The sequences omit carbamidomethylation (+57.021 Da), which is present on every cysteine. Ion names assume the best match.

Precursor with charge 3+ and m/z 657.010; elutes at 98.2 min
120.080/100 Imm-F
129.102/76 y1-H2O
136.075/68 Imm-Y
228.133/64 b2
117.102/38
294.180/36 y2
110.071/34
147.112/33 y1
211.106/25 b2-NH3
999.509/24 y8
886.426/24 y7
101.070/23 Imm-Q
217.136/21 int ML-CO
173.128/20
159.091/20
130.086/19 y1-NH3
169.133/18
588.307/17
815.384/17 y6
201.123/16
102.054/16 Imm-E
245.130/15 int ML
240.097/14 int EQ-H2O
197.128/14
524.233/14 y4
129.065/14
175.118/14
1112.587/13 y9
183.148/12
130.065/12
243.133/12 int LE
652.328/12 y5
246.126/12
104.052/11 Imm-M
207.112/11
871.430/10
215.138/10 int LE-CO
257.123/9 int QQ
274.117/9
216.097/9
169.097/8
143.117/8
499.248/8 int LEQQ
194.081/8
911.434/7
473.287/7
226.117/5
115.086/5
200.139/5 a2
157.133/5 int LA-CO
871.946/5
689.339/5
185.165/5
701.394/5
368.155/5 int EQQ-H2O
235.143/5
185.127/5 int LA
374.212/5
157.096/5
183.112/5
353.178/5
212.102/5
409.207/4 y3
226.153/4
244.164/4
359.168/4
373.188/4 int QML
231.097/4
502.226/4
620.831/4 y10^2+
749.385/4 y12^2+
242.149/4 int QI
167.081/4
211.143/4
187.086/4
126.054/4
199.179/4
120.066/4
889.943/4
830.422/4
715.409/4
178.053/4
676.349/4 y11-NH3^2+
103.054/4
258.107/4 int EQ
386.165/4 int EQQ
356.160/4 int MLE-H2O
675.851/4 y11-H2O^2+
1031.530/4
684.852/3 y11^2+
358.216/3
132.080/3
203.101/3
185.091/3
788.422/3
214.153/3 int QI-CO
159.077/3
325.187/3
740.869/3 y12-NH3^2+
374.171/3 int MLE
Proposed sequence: VQMLEQQILAYKDDFK
Chance of being right: 99%
Mods: none | Molecular formula: C89H141N21O27S | Taxon: Mus musculus | Order not fixed by the main ion series: V1-Q2, M3-L4

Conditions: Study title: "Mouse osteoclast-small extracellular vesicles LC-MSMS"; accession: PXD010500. The sample was prepared from Mus musculus. Experimental condition: strain: RAW264.7; material: small extracellular vesicles from maturing osteoclasts; treatment: RANKL 100 ng/mL and M-CSF 10 ng/mL; medium: alpha-MEM with 10% FBS; extract: 100,000 g pellet, tryptic digest. Cleavage enzyme: trypsin. The instrument was Q Exactive.